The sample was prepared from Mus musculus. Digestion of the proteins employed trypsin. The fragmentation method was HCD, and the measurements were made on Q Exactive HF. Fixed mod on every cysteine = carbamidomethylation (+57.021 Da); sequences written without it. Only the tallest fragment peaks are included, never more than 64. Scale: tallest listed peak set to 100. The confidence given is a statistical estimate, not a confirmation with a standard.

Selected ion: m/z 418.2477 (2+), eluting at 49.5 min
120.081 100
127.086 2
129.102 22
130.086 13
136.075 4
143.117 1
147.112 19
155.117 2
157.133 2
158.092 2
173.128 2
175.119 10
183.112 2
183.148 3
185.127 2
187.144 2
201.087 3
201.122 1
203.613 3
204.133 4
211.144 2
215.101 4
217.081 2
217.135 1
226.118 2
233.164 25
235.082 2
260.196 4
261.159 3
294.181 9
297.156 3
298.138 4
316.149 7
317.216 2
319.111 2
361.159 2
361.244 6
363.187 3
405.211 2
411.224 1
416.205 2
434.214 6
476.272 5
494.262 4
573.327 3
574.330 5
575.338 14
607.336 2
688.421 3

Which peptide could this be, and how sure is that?
FIVLESK
Assignment confidence: strong, 90%

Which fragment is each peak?
- 120.081: immonium F
- 233.164: a2
- 129.102: y1-H2O
- 147.112: y1
- 575.338: y5
- 130.086: y1-NH3
- 476.272: y4
- 688.421: y6
- 363.187: y3
- 261.159: b2
- 217.081: int ES

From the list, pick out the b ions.
b2.

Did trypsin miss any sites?
Missed sites: 0.

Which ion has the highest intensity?
m/z 120.081 is identified as immonium F, representing the immonium ion of phenylalanine.

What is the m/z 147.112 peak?
m/z 147.112 is identified as y1, representing the last residue (K), charge 1+.